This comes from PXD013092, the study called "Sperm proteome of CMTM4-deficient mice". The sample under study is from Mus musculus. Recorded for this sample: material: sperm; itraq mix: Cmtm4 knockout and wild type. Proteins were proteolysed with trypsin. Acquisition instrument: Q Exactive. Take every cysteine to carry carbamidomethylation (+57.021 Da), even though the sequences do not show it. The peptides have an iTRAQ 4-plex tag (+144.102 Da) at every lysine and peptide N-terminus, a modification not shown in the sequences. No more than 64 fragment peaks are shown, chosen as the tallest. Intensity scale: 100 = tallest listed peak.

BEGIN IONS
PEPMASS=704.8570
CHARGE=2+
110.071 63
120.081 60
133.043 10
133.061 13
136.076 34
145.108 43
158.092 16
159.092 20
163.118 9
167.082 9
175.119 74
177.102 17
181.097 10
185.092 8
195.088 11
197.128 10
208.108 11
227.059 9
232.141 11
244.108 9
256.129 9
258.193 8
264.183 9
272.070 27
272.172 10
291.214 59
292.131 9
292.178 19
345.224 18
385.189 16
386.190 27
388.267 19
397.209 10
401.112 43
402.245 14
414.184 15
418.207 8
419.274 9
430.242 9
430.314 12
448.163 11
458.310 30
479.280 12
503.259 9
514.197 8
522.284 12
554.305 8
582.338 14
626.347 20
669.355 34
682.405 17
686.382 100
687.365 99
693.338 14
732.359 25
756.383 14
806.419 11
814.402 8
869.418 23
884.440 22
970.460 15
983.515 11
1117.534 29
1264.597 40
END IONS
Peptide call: FFTHGWAGWR
Probability correct: 99%
Alternatives: none close
Precursor mass error: +2.6 ppm; Bond coverage: 5 of 9; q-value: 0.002; Source protein: A-kinase anchor protein 12 (Akap12, Q9WTQ5); Precursor neutral mass: 1407.699 Da; Stretches of unproven order: G5-W9
Peak assignments: 175.119 is y1, 732.359 is y6, 869.418 is y7, 970.460 is y8, 1117.534 is y9, 292.178 is b1, 158.092 is y1-NH3, 522.284 is b3-H2O, 264.183 is a1, 110.071 is H immonium, 120.081 is F immonium, 159.092 is W immonium, 145.108 is tag ion